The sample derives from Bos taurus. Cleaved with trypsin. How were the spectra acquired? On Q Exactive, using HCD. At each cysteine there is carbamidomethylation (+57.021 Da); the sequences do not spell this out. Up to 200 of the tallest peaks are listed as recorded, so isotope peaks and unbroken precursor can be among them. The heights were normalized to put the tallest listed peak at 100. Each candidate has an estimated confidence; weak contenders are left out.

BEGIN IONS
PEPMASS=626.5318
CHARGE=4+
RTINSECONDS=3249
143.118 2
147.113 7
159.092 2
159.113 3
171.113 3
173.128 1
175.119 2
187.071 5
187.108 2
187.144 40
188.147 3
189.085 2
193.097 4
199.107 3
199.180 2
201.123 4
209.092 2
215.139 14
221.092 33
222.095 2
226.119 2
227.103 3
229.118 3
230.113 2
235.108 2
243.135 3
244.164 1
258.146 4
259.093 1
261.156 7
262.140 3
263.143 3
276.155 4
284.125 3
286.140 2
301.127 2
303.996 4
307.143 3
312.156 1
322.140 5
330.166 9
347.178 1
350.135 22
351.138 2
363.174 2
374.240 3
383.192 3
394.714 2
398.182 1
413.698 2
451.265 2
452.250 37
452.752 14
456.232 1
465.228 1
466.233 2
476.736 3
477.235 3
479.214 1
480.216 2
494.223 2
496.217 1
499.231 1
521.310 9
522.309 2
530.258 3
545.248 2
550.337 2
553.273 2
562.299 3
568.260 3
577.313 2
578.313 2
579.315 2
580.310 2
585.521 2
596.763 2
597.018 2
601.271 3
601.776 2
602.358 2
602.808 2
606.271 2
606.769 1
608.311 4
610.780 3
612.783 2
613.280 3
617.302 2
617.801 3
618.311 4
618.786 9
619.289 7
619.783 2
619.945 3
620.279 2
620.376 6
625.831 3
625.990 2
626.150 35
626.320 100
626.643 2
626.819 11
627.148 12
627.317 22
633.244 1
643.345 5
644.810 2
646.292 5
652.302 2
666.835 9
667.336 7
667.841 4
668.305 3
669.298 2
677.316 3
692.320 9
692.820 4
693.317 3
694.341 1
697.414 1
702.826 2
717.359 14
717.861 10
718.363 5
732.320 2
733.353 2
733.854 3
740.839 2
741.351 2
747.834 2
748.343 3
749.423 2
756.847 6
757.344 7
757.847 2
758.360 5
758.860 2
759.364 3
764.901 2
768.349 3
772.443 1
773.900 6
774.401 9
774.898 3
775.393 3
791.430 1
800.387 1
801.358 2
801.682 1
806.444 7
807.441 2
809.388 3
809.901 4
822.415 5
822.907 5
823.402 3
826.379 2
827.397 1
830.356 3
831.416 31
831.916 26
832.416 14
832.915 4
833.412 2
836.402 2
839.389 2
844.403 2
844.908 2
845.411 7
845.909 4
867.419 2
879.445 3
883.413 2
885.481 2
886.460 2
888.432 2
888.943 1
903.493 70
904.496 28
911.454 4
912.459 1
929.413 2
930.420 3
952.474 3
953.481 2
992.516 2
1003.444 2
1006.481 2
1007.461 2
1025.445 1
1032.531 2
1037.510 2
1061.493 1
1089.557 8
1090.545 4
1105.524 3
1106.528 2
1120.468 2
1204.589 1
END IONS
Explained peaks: y(1) at 147.11, y(2) at 307.14, y(8) at 1006.48, y(9) 2+ at 568.26, y(10) 2+ at 618.79, y(11) 2+ at 692.32, y(12) 2+ at 756.85, y(13) 2+ at 830.36, y(15) 2+ at 929.41, y(15) 3+ at 619.95, y(19) 3+ at 801.36, y(19) 4+ at 601.27, b(2) at 199.11, b(4) at 499.23, b(5) at 646.29, b(7) at 844.40, b(8) 2+ at 496.22, b(9) at 1120.47, y(12)-H2O 2+ at 747.83, b(6)-H2O 2+ at 363.17, b(7)-H2O at 826.38, b(7)-H2O 2+ at 413.70, a(2) at 171.11, y(10) 2+ isotope at 619.29, y(15) 3+ isotope at 620.28, y(11) 2+ isotope at 692.82, y(11) 2+ 2nd isotope at 693.32, y(12) 2+ isotope at 757.34, y(12) 2+ 2nd isotope at 757.85
Best match: TPYHFPTM(ox)EFTENNDRTVCK
How sure: 0.90
Modifications: oxidation on M8
Backbone bonds with an ion: 12 of 19
Taxon: Bos taurus
Order taken from the database: Y3-H4, P6-T7, N13-V18